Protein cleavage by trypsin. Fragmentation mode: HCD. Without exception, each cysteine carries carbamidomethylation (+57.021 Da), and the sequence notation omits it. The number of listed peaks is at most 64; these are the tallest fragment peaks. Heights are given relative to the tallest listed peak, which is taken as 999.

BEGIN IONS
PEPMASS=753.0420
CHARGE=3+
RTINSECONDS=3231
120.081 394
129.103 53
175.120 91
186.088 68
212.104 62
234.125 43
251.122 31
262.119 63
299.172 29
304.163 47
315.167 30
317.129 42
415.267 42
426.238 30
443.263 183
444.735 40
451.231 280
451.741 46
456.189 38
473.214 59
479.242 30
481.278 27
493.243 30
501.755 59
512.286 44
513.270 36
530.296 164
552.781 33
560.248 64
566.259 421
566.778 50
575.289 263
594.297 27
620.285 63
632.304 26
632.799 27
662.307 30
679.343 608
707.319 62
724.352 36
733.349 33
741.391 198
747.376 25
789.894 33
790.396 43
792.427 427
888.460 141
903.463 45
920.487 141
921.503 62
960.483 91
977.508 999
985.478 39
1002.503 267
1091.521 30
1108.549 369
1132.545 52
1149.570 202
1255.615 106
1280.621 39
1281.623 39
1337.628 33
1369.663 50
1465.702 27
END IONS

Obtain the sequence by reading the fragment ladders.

The precursor's neutral mass is 2256.104 Da, given m/z 753.0420 and charge 3+.

In the y series, reading runs from the C-terminus and begins at water plus a proton (19.018):
y1 175.120: +156.102 = R
y2 304.163: +129.043 = E
y3 451.231: +147.068 = F
y4 566.259: +115.028 = D
y5 679.343: +113.084 = L/I
y6 792.427: +113.084 = L/I
y7 920.487: +128.060 = Q
y8 977.508: +57.021 = G
y9 1108.549: +131.041 = M
y10 1255.615: +147.066 = F
y11 1369.663: +114.048 = N
What is left from the last y ion to MH+: 887.45 = a gap that this step does not resolve

Start at 1.007 (a proton) and follow the b series from the N-terminus:
b 443.263: +442.256 = a gap that this step does not resolve
b 530.296: +87.033 = S
b 741.391: +211.095 = a gap (could be N + P, in either order)
b 888.460: +147.069 = F
b 1002.503: +114.043 = N
b 1149.570: +147.067 = F
b 1280.621: +131.051 = M
b 1337.628: +57.007 = G
b 1465.702: +128.074 = Q

The steps fix [442.256 Da]S[211.095 Da]FNFMGQLLDFER, where a mass stands for residues that they leave open. Each L may be isoleucine.

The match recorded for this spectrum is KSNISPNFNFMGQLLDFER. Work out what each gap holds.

- KSNI: calculated 442.254, observed 442.256
- PN: calculated 211.096, observed 211.095
Total: 2256.100 Da calculated, 2256.104 Da from the precursor.

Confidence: 99%
Ion assignments: imm(F) (120.081); y1 (175.120); int GQ (186.088); int PN (212.104); int NF-CO (234.125); int NF (262.119); int GQL (299.172); y2 (304.163); int SNI (315.167); int MGQ (317.129); a4 (415.267); b4-NH3 (426.238); b4 (443.263); b8++ (444.735); y3 (451.231); y7-H2O++ (451.741); int PNFN (473.214); b9-NH3++ (493.243); b9++ (501.755); b5-H2O (512.286); b5-NH3 (513.270); b5 (530.296); y4 (566.259); b10-NH3++ (566.778); b10++ (575.289); int PNFNF (620.285); y5 (679.343); b13++ (733.349); b7 (741.391); b14++ (789.894); b14++ 13C (790.396); y6 (792.427); b8 (888.460); y7-NH3 (903.463); y7 (920.487); y8-NH3 (960.483); y8 (977.508); b9-NH3 (985.478); b9 (1002.503); y9-NH3 (1091.521); y9 (1108.549); b10-NH3 (1132.545); b10 (1149.570); y10 (1255.615); b11 (1280.621); b11 13C (1281.623); b12 (1337.628); y11 (1369.663); b13 (1465.702)